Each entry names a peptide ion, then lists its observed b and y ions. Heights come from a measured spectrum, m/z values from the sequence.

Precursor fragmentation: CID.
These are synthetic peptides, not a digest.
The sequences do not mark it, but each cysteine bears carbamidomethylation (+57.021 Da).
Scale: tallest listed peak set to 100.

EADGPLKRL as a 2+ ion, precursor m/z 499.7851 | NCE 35
```text
201.087|9.0 "b2"
288.203|4.0 "y2"
313.721|3.0 "y5^2"
316.114|4.0 "b3"
342.232|36.0 "y6^2"
399.745|31.0 "y7^2"
416.298|5.0 "y3"
434.238|100.0 "b8^2"
435.264|7.0 "y8^2"
470.188|2.0 "b5"
529.382|1.0 "y4"
626.435|5.0 "y5"
683.456|10.0 "y6"
798.483|6.0 "y7"
867.468|6.0 "b8"
```

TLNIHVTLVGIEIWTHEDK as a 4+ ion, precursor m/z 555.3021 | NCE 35
```text
215.139|3.0 "b2"
262.140|1.0 "y2"
391.182|1.0 "y3"
408.188|2.0 "y6^2"
409.872|1.0 "y10^3"
442.266|4.0 "b4"
442.894|5.0 "y11^3"
446.766|2.0 "b8^2"
464.730|3.0 "y7^2"
480.589|2.0 "y12^3"
496.300|2.0 "b9^2"
524.811|3.0 "b10^2"
528.241|4.0 "y4"
529.251|4.0 "y8^2"
547.294|12.0 "y14^3"
579.325|1.0 "b5"
585.793|3.0 "y9^2"
592.981|6.0 "y15^3"
614.304|12.0 "y10^2"
629.289|2.0 "y5"
630.676|6.0 "y16^3"
645.874|2.0 "b12^2"
663.838|9.0 "y11^2"
668.690|100.0 "y17^3"
678.393|2.0 "b6"
702.417|2.0 "b13^2"
706.385|10.0 "y18^3"
720.380|4.0 "y12^2"
770.904|4.0 "y13^2"
779.441|1.0 "b7"
815.368|2.0 "y6"
820.438|2.0 "y14^2"
888.968|3.0 "y15^2"
892.525|2.0 "b8"
```

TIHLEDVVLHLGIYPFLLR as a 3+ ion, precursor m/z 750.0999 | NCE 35
```text
352.198|20.0 "b3"
465.282|6.7 "b4"
579.319|53.3 "b10^2"
594.325|6.7 "b5"
614.864|16.7 "y10^2"
635.861|50.0 "b11^2"
645.408|43.3 "y5"
664.372|23.3 "b12^2"
671.406|10.0 "y11^2"
709.352|10.0 "b6"
720.940|43.3 "y12^2"
770.474|16.7 "y13^2"
802.446|20.0 "b14^2"
808.420|50.0 "b7"
827.988|13.3 "y14^2"
892.509|50.0 "y15^2"
907.488|13.3 "b8"
921.556|20.0 "y7"
949.051|86.7 "y16^2"
978.577|100.0 "y8"
981.048|20.0 "b17^2"
1017.580|60.0 "y17^2"
1020.572|23.3 "b9"
1091.661|36.7 "y9"
1228.720|6.7 "y10"
```

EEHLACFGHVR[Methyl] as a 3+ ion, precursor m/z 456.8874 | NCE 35
```text
189.135|7.0 "y1"
213.135|9.0 "y3^2"
241.645|7.0 "y4^2"
255.121|7.0 "b4^2"
259.092|3.0 "b2"
288.203|9.0 "y2"
290.640|3.0 "b5^2"
315.180|8.0 "y5^2"
370.655|100.0 "b6^2"
395.195|15.0 "y6^2"
396.151|12.0 "b3"
425.262|21.0 "y3"
430.713|73.0 "y7^2"
444.189|7.0 "b7^2"
472.700|2.0 "b8^2"
482.283|19.0 "y4"
487.255|46.0 "y8^2"
509.235|6.0 "b4"
541.230|4.0 "b9^2"
555.785|23.0 "y9^2"
580.273|4.0 "b5"
590.764|5.0 "b10^2"
620.306|3.0 "y10^2"
629.352|11.0 "y5"
740.303|2.0 "b6"
789.382|2.0 "y6"
```

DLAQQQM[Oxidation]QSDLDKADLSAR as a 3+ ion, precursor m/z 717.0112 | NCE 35
```text
229.118|13.0 "b2"
300.155|13.0 "b3"
333.188|2.6 "y3"
380.719|7.8 "y7^2"
428.214|9.1 "b4"
438.233|6.5 "y8^2"
446.272|9.1 "y4"
494.775|2.6 "y9^2"
552.288|10.4 "y10^2"
556.273|11.7 "b5"
561.299|14.3 "y5"
595.804|20.8 "y11^2"
632.336|10.4 "y6"
659.833|15.6 "y12^2"
684.331|7.8 "b6"
733.351|33.8 "y13^2"
759.349|1.3 "b13^2"
760.431|2.6 "y7"
794.867|2.6 "b14^2"
797.380|55.8 "y14^2"
831.367|3.9 "b7"
852.381|31.2 "b15^2"
861.410|100.0 "y15^2"
875.458|1.3 "y8"
908.923|5.2 "b16^2"
925.439|68.8 "y16^2"
952.439|9.1 "b17^2"
959.425|3.9 "b8"
960.958|74.0 "y17^2"
987.957|2.6 "b18^2"
1046.457|1.3 "b9"
1161.484|3.9 "b10"
1274.568|2.6 "b11"
```

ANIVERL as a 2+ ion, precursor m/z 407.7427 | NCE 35
```text
132.102|3.0 "y1"
186.087|45.0 "b2"
258.661|1.0 "y4^2"
288.203|6.0 "y2"
299.171|40.0 "b3"
315.203|6.0 "y5^2"
342.195|10.0 "b6^2"
372.224|9.0 "y6^2"
398.240|73.0 "b4"
417.246|54.0 "y3"
516.314|100.0 "y4"
527.282|3.0 "b5"
629.398|47.0 "y5"
683.383|8.0 "b6"
```

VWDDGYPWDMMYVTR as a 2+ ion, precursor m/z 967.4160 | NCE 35
```text
286.155|1.0 "b2"
375.235|2.0 "y3"
401.182|2.0 "b3"
516.209|4.0 "b4"
538.298|7.0 "y4"
551.246|4.0 "y8^2"
573.230|1.0 "b5"
669.339|4.0 "y5"
681.305|2.0 "y10^2"
709.815|3.0 "y11^2"
736.294|23.0 "b6"
767.329|2.0 "y12^2"
800.379|7.0 "y6"
824.842|6.0 "y13^2"
833.346|57.0 "b7"
915.406|4.0 "y7"
917.882|5.0 "y14^2"
1019.426|2.0 "b8"
1101.486|2.0 "y8"
1134.453|2.0 "b9"
1198.538|100.0 "y9"
1265.493|2.0 "b10"
1361.602|3.0 "y10"
1396.534|4.0 "b11"
1418.623|8.0 "y11"
1533.650|4.0 "y12"
1559.597|3.0 "b12"
1648.677|6.0 "y13"
1658.665|3.0 "b13"
1759.713|2.0 "b14"
```

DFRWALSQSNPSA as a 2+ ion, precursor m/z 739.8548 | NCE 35
```text
274.140|34.0 "y3"
388.183|5.0 "y4"
395.206|2.0 "b6^2"
419.204|9.0 "b3"
438.722|2.0 "b7^2"
475.215|7.0 "y5"
502.751|1.0 "b8^2"
546.267|1.0 "b9^2"
603.273|16.0 "y6"
605.283|21.0 "b4"
608.807|8.0 "y11^2"
651.815|17.0 "b11^2"
676.320|24.0 "b5"
682.341|7.0 "y12^2"
690.305|44.0 "y7"
695.331|65.0 "b12^2"
789.404|56.0 "b6"
803.389|14.0 "y8"
874.427|23.0 "y9"
876.436|15.0 "b7"
1004.495|21.0 "b8"
1060.506|11.0 "y10"
1091.527|13.0 "b9"
1205.570|100.0 "b10"
```

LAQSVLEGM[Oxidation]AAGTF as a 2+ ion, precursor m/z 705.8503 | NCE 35
```text
267.134|6.1 "y2"
313.187|10.2 "b3"
324.155|12.2 "y3"
395.193|12.2 "y4"
400.219|6.1 "b4"
466.230|26.5 "y5"
499.287|46.9 "b5"
612.372|75.5 "b6"
613.265|44.9 "y6"
670.286|100.0 "y7"
741.414|67.4 "b7"
798.436|10.2 "b8"
799.329|77.5 "y8"
912.413|93.9 "y9"
945.471|28.6 "b9"
1011.482|8.2 "y10"
1016.508|24.5 "b10"
1087.545|57.1 "b11"
1098.514|16.3 "y11"
1144.567|16.3 "b12"
1245.614|14.3 "b13"
```

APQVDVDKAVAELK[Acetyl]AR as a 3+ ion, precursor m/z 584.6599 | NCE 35
```text
169.097|1.3 "b2"
246.156|13.0 "y2"
265.176|3.9 "y4^2"
297.156|5.2 "b3"
329.698|1.3 "y5^2"
365.216|13.0 "y6^2"
396.224|14.3 "b4"
414.751|7.8 "y7^2"
416.262|42.9 "y3"
427.224|2.6 "b8^2"
450.269|2.6 "y8^2"
462.743|16.9 "b9^2"
511.251|11.7 "b5"
512.277|19.5 "b10^2"
514.317|9.1 "y9^2"
529.346|62.3 "y4"
547.796|7.8 "b11^2"
571.830|11.7 "y10^2"
610.320|11.7 "b6"
612.317|23.4 "b12^2"
621.364|19.5 "y11^2"
658.388|44.2 "y5"
668.859|24.7 "b13^2"
678.878|81.8 "y12^2"
725.346|7.8 "b7"
728.412|79.2 "y13^2"
729.425|100.0 "y6"
753.912|6.5 "b14^2"
789.430|6.5 "b15^2"
792.441|32.5 "y14^2"
828.494|15.6 "y7"
840.968|3.9 "y15^2"
853.441|7.8 "b8"
899.531|6.5 "y8"
924.479|14.3 "b9"
1023.547|10.4 "b10"
1094.584|2.6 "b11"
```